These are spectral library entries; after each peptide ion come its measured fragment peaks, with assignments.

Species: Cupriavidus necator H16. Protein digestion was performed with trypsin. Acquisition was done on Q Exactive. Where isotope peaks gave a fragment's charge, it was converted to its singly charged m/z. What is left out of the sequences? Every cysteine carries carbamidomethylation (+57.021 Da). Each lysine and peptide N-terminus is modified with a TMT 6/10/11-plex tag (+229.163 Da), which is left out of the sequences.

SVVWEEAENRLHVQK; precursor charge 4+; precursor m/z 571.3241
mz 101.072, rel_int 8, assignment imm Q
mz 102.056, rel_int 23, assignment imm E
mz 104.054, rel_int 6
mz 110.072, rel_int 100, assignment imm H
mz 120.082, rel_int 46
mz 132.081, rel_int 5
mz 136.077, rel_int 33
mz 143.119, rel_int 5
mz 159.093, rel_int 56, assignment imm W
mz 167.094, rel_int 5
mz 173.151, rel_int 8
mz 175.120, rel_int 10
mz 183.150, rel_int 17
mz 187.088, rel_int 6
mz 230.171, rel_int 53, assignment intact tag
mz 317.204, rel_int 12, assignment b1
mz 343.254, rel_int 6
mz 367.232, rel_int 21
mz 376.278, rel_int 37, assignment y1
mz 388.278, rel_int 7, assignment a2
mz 416.272, rel_int 36, assignment b2
mz 433.299, rel_int 49
mz 473.333, rel_int 5
mz 477.326, rel_int 6
mz 480.315, rel_int 17
mz 487.310, rel_int 5, assignment y2-17
mz 487.347, rel_int 6, assignment a3
mz 504.336, rel_int 17, assignment y2
mz 515.341, rel_int 46, assignment b3
mz 546.383, rel_int 16
mz 598.354, rel_int 23
mz 603.404, rel_int 8, assignment y3
mz 615.385, rel_int 6
mz 643.379, rel_int 8
mz 643.435, rel_int 40
mz 701.420, rel_int 15, assignment b4
mz 740.464, rel_int 5, assignment y4
mz 772.421, rel_int 22
mz 811.502, rel_int 5
mz 830.463, rel_int 8, assignment b5
mz 839.498, rel_int 16
mz 924.586, rel_int 8
mz 952.582, rel_int 9
mz 1051.651, rel_int 9
mz 1108.671, rel_int 4
mz 1123.694, rel_int 14, assignment y7
mz 1223.698, rel_int 46
mz 1252.738, rel_int 10, assignment y8
mz 1323.630, rel_int 6
mz 1323.770, rel_int 29, assignment y9
mz 1352.742, rel_int 45
mz 1376.652, rel_int 7
mz 1394.665, rel_int 11
mz 1429.732, rel_int 9, assignment b10
mz 1434.807, rel_int 7, assignment y10-18
mz 1452.815, rel_int 24, assignment y10
mz 1471.816, rel_int 6
mz 1499.807, rel_int 11
mz 1563.848, rel_int 8, assignment y11-18
mz 1581.861, rel_int 17, assignment y11
mz 1611.781, rel_int 4
mz 1679.866, rel_int 4, assignment b12
mz 1709.996, rel_int 17
mz 1767.943, rel_int 5, assignment y12
Conf.: confident

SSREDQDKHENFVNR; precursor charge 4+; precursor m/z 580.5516
mz 110.072, rel_int 6, assignment imm H
mz 112.088, rel_int 4, assignment imm R-17
mz 120.082, rel_int 3, assignment imm F
mz 136.077, rel_int 3
mz 143.119, rel_int 13
mz 145.098, rel_int 4
mz 147.114, rel_int 4
mz 155.127, rel_int 3
mz 158.094, rel_int 5, assignment y1-17
mz 173.151, rel_int 3
mz 175.120, rel_int 15, assignment y1
mz 199.182, rel_int 8
mz 227.177, rel_int 7
mz 230.172, rel_int 17, assignment intact tag
mz 291.978, rel_int 3
mz 304.164, rel_int 6
mz 376.278, rel_int 4
mz 403.976, rel_int 7
mz 560.339, rel_int 2, assignment b3
mz 561.920, rel_int 4
mz 649.343, rel_int 5, assignment y5
mz 691.303, rel_int 7
mz 732.424, rel_int 4
mz 770.923, rel_int 10
mz 778.388, rel_int 4, assignment y6
mz 802.338, rel_int 3
mz 804.409, rel_int 22, assignment b5
mz 819.361, rel_int 3
mz 820.364, rel_int 4
mz 860.441, rel_int 5
mz 915.446, rel_int 6, assignment y7
mz 932.447, rel_int 3
mz 933.450, rel_int 4
mz 1005.589, rel_int 3
mz 1047.496, rel_int 11, assignment b7
mz 1061.772, rel_int 11
mz 1268.650, rel_int 5
mz 1272.706, rel_int 7, assignment y8
mz 1361.671, rel_int 2
mz 1387.730, rel_int 3, assignment y9
mz 1406.743, rel_int 3
mz 1423.765, rel_int 22
mz 1497.769, rel_int 4
mz 1515.799, rel_int 8, assignment y10
mz 1541.818, rel_int 4, assignment b9
mz 1582.852, rel_int 3
mz 1585.808, rel_int 3
mz 1593.870, rel_int 5
mz 1611.886, rel_int 6
mz 1670.860, rel_int 4, assignment b10
mz 1721.962, rel_int 4
mz 1738.990, rel_int 34
mz 1767.881, rel_int 3, assignment b11-17
mz 1784.905, rel_int 11, assignment b11
mz 1886.958, rel_int 2
mz 1903.980, rel_int 3, assignment a12
mz 1931.970, rel_int 7, assignment b12
mz 2008.957, rel_int 6
mz 2146.058, rel_int 15
mz 2164.075, rel_int 44
mz 2259.169, rel_int 3
mz 2284.159, rel_int 4
mz 2301.172, rel_int 24
mz 2319.201, rel_int 100, assignment precursor
Conf.: confident

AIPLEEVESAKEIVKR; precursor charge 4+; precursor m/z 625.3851
mz 101.072, rel_int 3
mz 102.056, rel_int 13, assignment imm E
mz 104.054, rel_int 4
mz 110.072, rel_int 7
mz 112.088, rel_int 4, assignment imm R-17
mz 120.082, rel_int 11
mz 136.077, rel_int 6
mz 141.103, rel_int 3
mz 143.119, rel_int 3
mz 158.093, rel_int 4, assignment y1-17
mz 159.093, rel_int 7
mz 169.098, rel_int 7
mz 173.151, rel_int 5
mz 175.120, rel_int 23, assignment y1
mz 183.151, rel_int 3
mz 197.130, rel_int 3
mz 201.125, rel_int 3
mz 230.172, rel_int 30, assignment intact tag
mz 273.214, rel_int 4, assignment a1
mz 301.209, rel_int 14, assignment b1
mz 306.292, rel_int 6
mz 376.278, rel_int 22
mz 386.298, rel_int 4, assignment a2
mz 414.294, rel_int 28, assignment b2
mz 433.299, rel_int 3
mz 447.315, rel_int 3
mz 471.317, rel_int 7
mz 488.260, rel_int 8
mz 490.322, rel_int 7
mz 511.347, rel_int 8, assignment b3
mz 601.344, rel_int 7
mz 639.405, rel_int 8
mz 673.393, rel_int 5
mz 704.449, rel_int 4
mz 714.428, rel_int 5
mz 719.428, rel_int 3
mz 742.449, rel_int 4
mz 744.533, rel_int 5, assignment y4
mz 753.474, rel_int 7, assignment b5
mz 770.446, rel_int 11
mz 821.397, rel_int 5
mz 843.482, rel_int 3
mz 869.516, rel_int 4
mz 882.515, rel_int 8, assignment b6
mz 889.543, rel_int 4
mz 901.471, rel_int 4
mz 949.523, rel_int 3
mz 1049.505, rel_int 8
mz 1091.600, rel_int 11
mz 1249.744, rel_int 100
mz 1250.267, rel_int 69
mz 1388.906, rel_int 18, assignment y8
mz 1517.945, rel_int 13, assignment y9
mz 1617.016, rel_int 13, assignment y10
mz 1727.057, rel_int 8
mz 1746.059, rel_int 13, assignment y11
mz 1855.932, rel_int 4
mz 1875.104, rel_int 8, assignment y12
mz 1931.120, rel_int 8
mz 2085.237, rel_int 27, assignment y14
mz 2198.316, rel_int 3, assignment y15
mz 2325.401, rel_int 3
mz 2344.404, rel_int 37
mz 2480.514, rel_int 5
Conf.: confident

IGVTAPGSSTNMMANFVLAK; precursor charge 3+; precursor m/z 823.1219
mz 104.054, rel_int 11, assignment imm M
mz 120.082, rel_int 11, assignment imm F
mz 155.083, rel_int 6, assignment int. PG
mz 175.120, rel_int 12
mz 186.089, rel_int 6, assignment int. AN
mz 224.104, rel_int 4, assignment int. PGS-18
mz 230.172, rel_int 34, assignment intact tag
mz 242.115, rel_int 8, assignment int. PGS
mz 262.120, rel_int 8, assignment int. NF
mz 293.126, rel_int 5
mz 311.138, rel_int 6
mz 315.262, rel_int 4, assignment a1
mz 317.130, rel_int 4, assignment int. MAN
mz 317.204, rel_int 6
mz 333.158, rel_int 7, assignment int. ANF
mz 343.256, rel_int 7, assignment b1
mz 361.189, rel_int 4, assignment int. NFV
mz 376.278, rel_int 48, assignment y1
mz 394.174, rel_int 6
mz 400.278, rel_int 7, assignment b2
mz 412.185, rel_int 4
mz 430.288, rel_int 6, assignment y2-17
mz 447.315, rel_int 60, assignment y2
mz 471.352, rel_int 4, assignment a3
mz 499.347, rel_int 16, assignment b3
mz 526.229, rel_int 6
mz 544.239, rel_int 13, assignment int. PGSSTN
mz 560.400, rel_int 69, assignment y3
mz 577.358, rel_int 12
mz 582.383, rel_int 7, assignment b4-18
mz 600.394, rel_int 32, assignment b4
mz 630.396, rel_int 11
mz 643.437, rel_int 8, assignment a5
mz 653.421, rel_int 14, assignment b5-18
mz 658.253, rel_int 4
mz 659.468, rel_int 42, assignment y4
mz 671.432, rel_int 100, assignment b5
mz 675.279, rel_int 7
mz 773.479, rel_int 4
mz 806.537, rel_int 12, assignment y5
mz 825.506, rel_int 14, assignment b7
mz 884.547, rel_int 6, assignment a8
mz 912.539, rel_int 24, assignment b8
mz 920.578, rel_int 13, assignment y6
mz 981.560, rel_int 8, assignment b9-18
mz 991.617, rel_int 11, assignment y7
mz 999.571, rel_int 4, assignment b9
mz 1000.557, rel_int 7
mz 1064.599, rel_int 7
mz 1082.610, rel_int 8, assignment b10-18
mz 1100.619, rel_int 5, assignment b10
mz 1122.657, rel_int 5, assignment y8
mz 1129.586, rel_int 4
mz 1178.640, rel_int 5
mz 1196.651, rel_int 10, assignment b11-18
mz 1214.662, rel_int 20, assignment b11
mz 1337.698, rel_int 12
mz 1345.703, rel_int 55, assignment b12
mz 1465.696, rel_int 10
mz 1808.894, rel_int 8, assignment b16
mz 1836.889, rel_int 8
mz 1889.930, rel_int 4
mz 2311.156, rel_int 16
mz 2466.278, rel_int 63
Conf.: confident